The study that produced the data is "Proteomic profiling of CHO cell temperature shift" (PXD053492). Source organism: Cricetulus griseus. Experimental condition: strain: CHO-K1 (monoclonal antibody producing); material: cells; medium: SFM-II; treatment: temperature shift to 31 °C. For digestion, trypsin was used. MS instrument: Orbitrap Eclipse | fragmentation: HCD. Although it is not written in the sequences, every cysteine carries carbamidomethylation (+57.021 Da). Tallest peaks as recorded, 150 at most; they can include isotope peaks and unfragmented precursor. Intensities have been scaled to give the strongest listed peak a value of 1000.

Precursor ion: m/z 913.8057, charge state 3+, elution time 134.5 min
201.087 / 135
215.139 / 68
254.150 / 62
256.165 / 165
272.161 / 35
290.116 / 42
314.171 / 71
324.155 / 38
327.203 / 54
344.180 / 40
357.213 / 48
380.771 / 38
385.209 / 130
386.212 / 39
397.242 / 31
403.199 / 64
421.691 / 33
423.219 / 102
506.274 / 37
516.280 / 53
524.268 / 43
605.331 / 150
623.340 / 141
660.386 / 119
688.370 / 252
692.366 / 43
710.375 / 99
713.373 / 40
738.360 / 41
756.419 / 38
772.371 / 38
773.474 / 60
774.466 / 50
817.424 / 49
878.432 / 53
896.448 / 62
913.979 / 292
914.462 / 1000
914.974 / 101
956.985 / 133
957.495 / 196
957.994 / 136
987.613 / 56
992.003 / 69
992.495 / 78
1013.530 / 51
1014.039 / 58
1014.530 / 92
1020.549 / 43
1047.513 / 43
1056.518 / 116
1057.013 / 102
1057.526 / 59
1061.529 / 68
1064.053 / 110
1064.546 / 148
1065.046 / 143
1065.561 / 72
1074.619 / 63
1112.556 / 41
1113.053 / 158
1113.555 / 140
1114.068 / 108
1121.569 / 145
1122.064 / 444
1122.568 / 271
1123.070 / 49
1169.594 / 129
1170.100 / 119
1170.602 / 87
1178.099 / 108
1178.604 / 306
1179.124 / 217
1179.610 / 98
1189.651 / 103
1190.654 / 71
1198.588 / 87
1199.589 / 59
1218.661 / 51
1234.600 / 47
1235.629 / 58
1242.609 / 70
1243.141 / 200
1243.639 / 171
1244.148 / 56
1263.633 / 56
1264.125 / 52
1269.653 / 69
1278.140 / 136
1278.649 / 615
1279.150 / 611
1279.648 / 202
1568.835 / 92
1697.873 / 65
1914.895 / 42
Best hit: AIAELDTLSEESYKDSTLIMQLLR
Confidence: high
Alternative assignments: nothing close
Formula: C119H199N29O42S
Precursor error: -3.5 ppm
Backbone bonds with an ion: 12 of 23
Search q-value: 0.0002
Measured neutral mass: 2738.395 Da
Peptide ends: one end was not made by the enzyme
Assigned peaks: [(256.17, "b3"), (314.17, "int(IAE)"), (357.21, "a4"), (385.21, "b4"), (386.21, "b4 iso1"), (660.39, "y5"), (773.47, "y6"), (956.99, "y16^2+"), (987.61, "y8"), (1013.53, "y17^2+"), (1014.04, "y17^2+ iso1"), (1064.05, "y18^2+"), (1064.55, "y18^2+ iso1"), (1065.05, "y18^2+ iso2"), (1074.62, "y9"), (1112.56, "y19-H2O^2+"), (1113.05, "y19-NH3^2+"), (1113.56, "y19-NH3^2+ iso1"), (1121.57, "y19^2+"), (1169.59, "y20-NH3^2+"), (1170.10, "y20-NH3^2+ iso1"), (1170.60, "y20-NH3^2+ iso2"), (1178.10, "y20^2+"), (1189.65, "y10"), (1190.65, "y10 iso1"), (1242.61, "y21^2+"), (1269.65, "y22-NH3^2+"), (1278.14, "y22^2+")]